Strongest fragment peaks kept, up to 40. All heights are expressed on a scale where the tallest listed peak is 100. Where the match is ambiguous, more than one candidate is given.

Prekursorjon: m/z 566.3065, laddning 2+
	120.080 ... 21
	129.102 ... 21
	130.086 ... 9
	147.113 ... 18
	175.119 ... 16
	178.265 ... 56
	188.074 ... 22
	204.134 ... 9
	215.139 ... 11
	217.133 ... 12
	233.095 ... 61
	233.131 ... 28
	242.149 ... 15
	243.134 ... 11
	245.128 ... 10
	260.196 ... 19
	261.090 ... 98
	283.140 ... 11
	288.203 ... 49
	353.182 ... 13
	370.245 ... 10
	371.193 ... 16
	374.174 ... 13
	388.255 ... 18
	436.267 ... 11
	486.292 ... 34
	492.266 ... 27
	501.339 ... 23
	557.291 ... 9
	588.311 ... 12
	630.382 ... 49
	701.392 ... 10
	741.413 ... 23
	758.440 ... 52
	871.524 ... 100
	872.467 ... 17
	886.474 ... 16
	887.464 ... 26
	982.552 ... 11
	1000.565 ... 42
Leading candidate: MEIQEIQLK
Posterior probability: 40%
Competing matches: MELQEIQLK - 40%; MEIQELQLK - 15%
Annotation for the first candidate:
y(1) 147.11
y(2) 260.20
y(3) 388.26
y(4) 501.34
y(5) 630.38
y(6) 758.44
y(7) 871.52
y(7)^2 436.27
y(8) 1000.57
b(2) 261.09
b(3) 374.17
y(1)-H2O 129.10
y(1)-NH3 130.09
y(3)-H2O 370.25
y(6)-NH3 741.41
y(8)-H2O 982.55
a(2) 233.10
EI-CO internal 215.14
IQ internal 242.15
EI internal 243.13
EIQ-H2O internal 353.18
EIQ internal 371.19

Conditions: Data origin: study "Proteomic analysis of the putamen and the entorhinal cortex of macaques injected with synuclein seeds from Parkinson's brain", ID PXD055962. Recorded for this sample: organism: Papio (baboon). Enzymatic digestion was performed using trypsin. Fragmentation was carried out by HCD, with Orbitrap Fusion Lumos as the instrument.